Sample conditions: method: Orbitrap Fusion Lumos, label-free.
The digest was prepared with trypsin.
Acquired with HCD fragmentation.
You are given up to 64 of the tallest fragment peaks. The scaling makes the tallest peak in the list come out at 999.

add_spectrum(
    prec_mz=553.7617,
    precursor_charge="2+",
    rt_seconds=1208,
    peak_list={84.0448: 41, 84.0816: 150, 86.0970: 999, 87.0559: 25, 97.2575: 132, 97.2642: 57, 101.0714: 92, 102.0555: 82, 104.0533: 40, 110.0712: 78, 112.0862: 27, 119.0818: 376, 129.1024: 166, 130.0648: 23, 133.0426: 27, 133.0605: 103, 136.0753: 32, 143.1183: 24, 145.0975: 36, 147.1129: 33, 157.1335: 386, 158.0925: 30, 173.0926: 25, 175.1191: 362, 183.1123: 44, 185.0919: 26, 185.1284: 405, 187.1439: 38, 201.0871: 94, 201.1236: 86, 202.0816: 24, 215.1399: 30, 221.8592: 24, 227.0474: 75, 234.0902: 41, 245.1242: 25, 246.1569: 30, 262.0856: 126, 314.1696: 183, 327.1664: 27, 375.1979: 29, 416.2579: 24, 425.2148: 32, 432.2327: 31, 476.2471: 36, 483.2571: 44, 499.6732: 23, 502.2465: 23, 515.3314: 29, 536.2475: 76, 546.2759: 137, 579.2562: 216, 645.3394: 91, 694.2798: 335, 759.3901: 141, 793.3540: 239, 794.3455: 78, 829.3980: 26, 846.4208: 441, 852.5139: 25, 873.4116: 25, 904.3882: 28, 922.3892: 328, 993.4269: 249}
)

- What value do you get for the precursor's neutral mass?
  The value is 1105.509 Da, the product of (m/z − 1.00728) and 2.

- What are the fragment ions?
  y(1) 175.12
y(3) 375.20
y(4) 476.25
y(5) 579.26
y(6) 694.28
y(7) 793.35
y(8) 922.39
y(9) 993.43
b(2) 185.13
b(3) 314.17
y(1)-NH3 158.09
y(8)-H2O 904.39
a(2) 157.13
int. TA-CO 145.10
int. TA 173.09
int. AE 201.09
imm(E-H2O) 84.04
imm(L/I) 86.10
imm(E) 102.06
imm(R-NH3) 112.09

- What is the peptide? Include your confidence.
  - IAEVDCTAER, 0.99

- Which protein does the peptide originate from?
  Thioredoxin domain-containing protein 5 (TXNDC5, Q8NBS9), residues 376 to 385.

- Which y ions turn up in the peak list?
  y1, y3, y4, y5, y6, y7, y8 and y9.

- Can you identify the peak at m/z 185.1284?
  The peak at m/z 185.1284 is the ion b(2), which here means the first 2 residues (IA), charge 1+.